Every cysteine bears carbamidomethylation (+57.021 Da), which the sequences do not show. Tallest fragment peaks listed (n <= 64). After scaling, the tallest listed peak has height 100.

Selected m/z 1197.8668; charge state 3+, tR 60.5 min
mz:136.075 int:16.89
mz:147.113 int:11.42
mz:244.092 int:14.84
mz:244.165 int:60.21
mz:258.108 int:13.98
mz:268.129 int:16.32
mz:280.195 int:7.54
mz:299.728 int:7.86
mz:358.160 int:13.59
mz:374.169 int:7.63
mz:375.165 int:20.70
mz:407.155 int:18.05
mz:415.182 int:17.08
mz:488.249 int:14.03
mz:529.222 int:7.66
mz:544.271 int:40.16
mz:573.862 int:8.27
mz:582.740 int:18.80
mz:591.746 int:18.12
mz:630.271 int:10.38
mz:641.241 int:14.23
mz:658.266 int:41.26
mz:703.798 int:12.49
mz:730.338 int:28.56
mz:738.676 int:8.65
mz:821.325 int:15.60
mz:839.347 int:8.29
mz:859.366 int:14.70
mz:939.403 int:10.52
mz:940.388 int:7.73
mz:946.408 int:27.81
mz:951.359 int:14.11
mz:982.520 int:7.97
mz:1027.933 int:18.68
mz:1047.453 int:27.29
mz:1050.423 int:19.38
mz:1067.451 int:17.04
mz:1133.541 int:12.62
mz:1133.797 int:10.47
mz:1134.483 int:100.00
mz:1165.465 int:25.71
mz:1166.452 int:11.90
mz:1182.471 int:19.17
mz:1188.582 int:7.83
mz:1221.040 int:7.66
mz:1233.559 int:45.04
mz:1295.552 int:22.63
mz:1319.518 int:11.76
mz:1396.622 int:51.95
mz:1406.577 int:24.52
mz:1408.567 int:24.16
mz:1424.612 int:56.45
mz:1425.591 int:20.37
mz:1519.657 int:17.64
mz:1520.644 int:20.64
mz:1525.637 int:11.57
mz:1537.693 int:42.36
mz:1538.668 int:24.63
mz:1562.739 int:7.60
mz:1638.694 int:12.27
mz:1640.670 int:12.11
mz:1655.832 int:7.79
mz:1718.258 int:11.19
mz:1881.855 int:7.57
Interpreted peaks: 147.113 y1 +K; 244.165 y2 +P; 544.271 y6; 730.338 y8 +AD; 859.366 y9 +E; 946.408 y10 +S; 1047.453 y11 +T; 1134.483 y12 +S; 1233.559 y13 +V; 1396.622 y14 +Y; 1525.637 y15 +E; 258.108 b2 +QE; 839.347 b7; 1067.451 b9 +EV; 1182.471 b10 +D; 591.746 b10^2+; 1295.552 b11 +L; 1424.612 b12 +E; 1537.693 b13 +L; 821.325 b7-H2O; 951.359 b8-NH3; 1050.423 b9-NH3; 1165.465 b10-NH3; 582.740 b10-H2O^2+; 1406.577 b12-H2O; 703.798 b12-H2O^2+; 1520.644 b13-NH3; 244.092 internal EN; 358.160 internal EVE; 407.155 internal NEY; 415.182 internal PSTE; 529.222 internal PSTEN; 658.266 internal PSTENE; 136.075 imm. Y
ID: QEVESHEEVDLELPSTENEYVSTSEADGGGEPK selected as M+1
Estimated confidence: moderate, 75%
Other possibilities: QEVESHEEVDLELPSTEN(+0.98)EYVSTSEADGGGEPK - very low, 15%
From protein: WW domain-binding protein 4 (WBP4, O75554)
Residues: 302-334
Neutral mass: 3590.579 Da (M+1 peak)

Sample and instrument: Sample organism: Homo sapiens. Conditions of this sample: clinical group: histologically normal; time: adult; material: B cells; extract: basic reversed-phase peptide fractionation; method: basic reversed-phase fractionation, LTQ Orbitrap Elite; fraction: 17. Digestion was done with trypsin. The peptide ions were fragmented by HCD.